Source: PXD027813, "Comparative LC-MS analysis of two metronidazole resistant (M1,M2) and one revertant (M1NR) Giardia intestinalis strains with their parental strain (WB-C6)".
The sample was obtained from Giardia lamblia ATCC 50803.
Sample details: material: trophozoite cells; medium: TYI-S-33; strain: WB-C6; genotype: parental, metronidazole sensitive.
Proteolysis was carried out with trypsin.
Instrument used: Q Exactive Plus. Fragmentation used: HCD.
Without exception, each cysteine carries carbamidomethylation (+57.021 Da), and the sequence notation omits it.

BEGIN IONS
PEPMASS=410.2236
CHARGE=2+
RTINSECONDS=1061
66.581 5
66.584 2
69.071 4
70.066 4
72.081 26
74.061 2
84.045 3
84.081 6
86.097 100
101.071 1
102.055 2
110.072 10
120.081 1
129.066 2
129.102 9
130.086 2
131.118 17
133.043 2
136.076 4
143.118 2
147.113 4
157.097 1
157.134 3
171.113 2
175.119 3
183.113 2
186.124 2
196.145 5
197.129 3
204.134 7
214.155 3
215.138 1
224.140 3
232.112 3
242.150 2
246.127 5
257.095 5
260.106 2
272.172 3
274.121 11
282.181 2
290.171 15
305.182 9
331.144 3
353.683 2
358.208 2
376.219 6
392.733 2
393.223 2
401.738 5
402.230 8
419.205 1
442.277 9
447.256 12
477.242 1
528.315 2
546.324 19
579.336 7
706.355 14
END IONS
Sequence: ICVAATGK (confidence 0.99)
Modifications: only the fixed ones
Molecular formula: C34H62N10O11S
Bond coverage: 7 of 7
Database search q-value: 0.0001
Measured neutral mass: 818.433 Da
Order taken from the database: none
Annotation:
- imm. V, 72.081
- imm. T, 74.061
- imm. K-NH3, 84.081
- imm. L/I, 86.097
- y_1-H2O, 129.102
- y_1-NH3, 130.086
- imm. C(cam), 133.043
- VA-CO internal, 143.118
- y_1, 147.113
- VA internal, 171.113
- y_2-H2O, 186.124
- y_2, 204.134
- CV-CO internal, 232.112
- VAA internal, 242.150
- a_2, 246.127
- CV internal, 260.106
- b_2, 274.121
- y_3, 305.182
- CVA internal, 331.144
- y_7(2+), 353.683
- y_4-H2O, 358.208
- y_4, 376.219
- y_5, 447.256
- y_6-H2O, 528.315
- y_6, 546.324
- y_7, 706.355